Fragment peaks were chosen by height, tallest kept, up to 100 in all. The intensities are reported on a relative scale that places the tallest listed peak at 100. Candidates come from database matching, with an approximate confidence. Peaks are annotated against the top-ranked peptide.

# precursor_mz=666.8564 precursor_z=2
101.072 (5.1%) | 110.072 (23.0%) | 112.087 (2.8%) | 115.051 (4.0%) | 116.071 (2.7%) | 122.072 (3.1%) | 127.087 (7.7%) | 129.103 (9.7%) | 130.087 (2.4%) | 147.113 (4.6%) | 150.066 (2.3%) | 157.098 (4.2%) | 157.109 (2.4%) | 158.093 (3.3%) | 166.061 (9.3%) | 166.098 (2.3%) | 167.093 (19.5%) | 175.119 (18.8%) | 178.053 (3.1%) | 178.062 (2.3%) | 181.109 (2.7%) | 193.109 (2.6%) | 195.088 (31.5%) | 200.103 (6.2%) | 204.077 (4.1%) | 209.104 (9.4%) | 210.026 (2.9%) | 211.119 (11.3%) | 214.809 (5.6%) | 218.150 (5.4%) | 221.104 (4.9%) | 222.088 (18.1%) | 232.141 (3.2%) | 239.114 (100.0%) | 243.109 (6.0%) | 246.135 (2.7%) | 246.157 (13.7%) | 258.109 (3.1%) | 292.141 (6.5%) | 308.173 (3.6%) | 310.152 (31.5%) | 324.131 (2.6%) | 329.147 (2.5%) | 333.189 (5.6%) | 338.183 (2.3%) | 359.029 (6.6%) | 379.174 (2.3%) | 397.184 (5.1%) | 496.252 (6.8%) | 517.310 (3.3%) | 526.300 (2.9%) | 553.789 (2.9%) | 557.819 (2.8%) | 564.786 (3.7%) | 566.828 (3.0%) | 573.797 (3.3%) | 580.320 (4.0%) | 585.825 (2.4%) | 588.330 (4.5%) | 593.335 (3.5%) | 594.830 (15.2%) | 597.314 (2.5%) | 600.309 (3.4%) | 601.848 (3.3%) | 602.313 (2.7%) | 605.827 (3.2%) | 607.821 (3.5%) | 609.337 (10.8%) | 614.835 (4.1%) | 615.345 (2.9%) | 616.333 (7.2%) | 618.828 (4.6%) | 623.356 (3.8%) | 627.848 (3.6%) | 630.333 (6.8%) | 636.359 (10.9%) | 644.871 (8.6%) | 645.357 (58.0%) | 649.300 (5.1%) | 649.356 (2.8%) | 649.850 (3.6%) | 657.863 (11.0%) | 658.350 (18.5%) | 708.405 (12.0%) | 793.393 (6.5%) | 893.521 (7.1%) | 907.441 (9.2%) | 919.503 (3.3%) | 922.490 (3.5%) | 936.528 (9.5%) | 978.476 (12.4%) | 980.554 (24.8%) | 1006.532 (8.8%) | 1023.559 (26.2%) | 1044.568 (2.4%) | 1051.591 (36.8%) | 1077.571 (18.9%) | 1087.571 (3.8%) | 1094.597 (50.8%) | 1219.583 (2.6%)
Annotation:
175.119  y(1) +R
246.157  y(2) +A
333.189  y(3) +S
496.252  y(4) +Y
609.337  y(5) +L
708.405  y(6) +V
936.528  y(8) +GK(+43.01)
1023.559  y(9) +S
1094.597  y(10) +A
616.333  y(11)(2+) +H
239.114  b(2) +TH
310.152  b(3) +A
397.184  b(4) +S
157.109  y(1)-H2O
158.093  y(1)-NH3
919.503  y(8)-NH3
1006.532  y(9)-NH3
1077.571  y(10)-NH3
607.821  y(11)-NH3(2+)
221.104  b(2)-H2O
292.141  b(3)-H2O
379.174  b(4)-H2O
211.119  a(2)
181.109  internal-HA-CO
209.104  internal-HA
110.072  imm. H
112.087  imm. R-NH3
Rank 1: THASGK(+43.01)VLYSAR (90%)
Modified residues: carbamylation on K6
Molecular formula: C57H93N19O18
Precursor mass error: +2.7 ppm
Explained intensity: 44%
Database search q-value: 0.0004
From protein: DNA-directed RNA polymerase subunit beta (rpoB, A0A0S4KTQ2)
Location: 170-181
Species: Candidatus Nitrospira
Observed mass: 1331.698 Da

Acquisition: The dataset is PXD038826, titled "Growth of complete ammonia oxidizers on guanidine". The material is from Candidatus Nitrospira inopinata. For digestion, trypsin was used. Measured on Q Exactive HF (HCD).